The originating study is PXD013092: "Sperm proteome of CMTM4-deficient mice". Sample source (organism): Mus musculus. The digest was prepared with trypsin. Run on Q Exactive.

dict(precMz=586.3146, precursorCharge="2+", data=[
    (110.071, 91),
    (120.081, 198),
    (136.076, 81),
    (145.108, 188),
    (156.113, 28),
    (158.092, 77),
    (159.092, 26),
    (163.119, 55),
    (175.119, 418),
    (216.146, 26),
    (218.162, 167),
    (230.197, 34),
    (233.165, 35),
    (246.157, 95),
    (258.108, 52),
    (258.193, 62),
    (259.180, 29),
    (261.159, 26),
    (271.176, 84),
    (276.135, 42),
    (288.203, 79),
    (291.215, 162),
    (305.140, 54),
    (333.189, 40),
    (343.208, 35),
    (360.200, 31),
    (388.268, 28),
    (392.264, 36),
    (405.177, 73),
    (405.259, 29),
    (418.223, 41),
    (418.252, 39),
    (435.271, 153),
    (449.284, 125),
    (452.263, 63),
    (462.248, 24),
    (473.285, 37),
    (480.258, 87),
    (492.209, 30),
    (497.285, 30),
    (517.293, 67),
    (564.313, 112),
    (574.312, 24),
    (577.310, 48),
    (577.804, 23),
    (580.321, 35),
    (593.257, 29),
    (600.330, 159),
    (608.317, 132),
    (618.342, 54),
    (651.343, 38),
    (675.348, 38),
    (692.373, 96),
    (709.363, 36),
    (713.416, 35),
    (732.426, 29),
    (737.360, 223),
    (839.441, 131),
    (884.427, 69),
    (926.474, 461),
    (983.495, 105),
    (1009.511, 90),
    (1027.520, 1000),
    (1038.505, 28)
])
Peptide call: [iTRAQ4plex]-TSFQEFLR
Reliability: confident, 99%
Precursor error: -0.7 ppm
Backbone bonds with an ion: 7 of 7
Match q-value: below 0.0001
Protein's organism: Mus musculus
Neutral mass: 1170.615 Da
Explained peaks: imm(F) 120.081, whole tag 145.108, y1-NH3 158.092, y1 175.119, a1 218.162, internal FL-CO 233.165, b1 246.157, internal QE 258.108, internal FL 261.159, y2-NH3 271.176, internal FQ 276.135, y2 288.203, b2 333.189, internal FQE 405.177, y3 435.271, a3 452.263, b3-H2O 462.248, b3 480.258, internal SFQE 492.209, y4 564.313, prec-H2O^2 577.310, prec-NH3^2 577.804, a4 580.321, b4 608.317, y5-NH3 675.348, y5 692.373, a5 709.363, b5 737.360, y6 839.441, b6 884.427, y7 926.474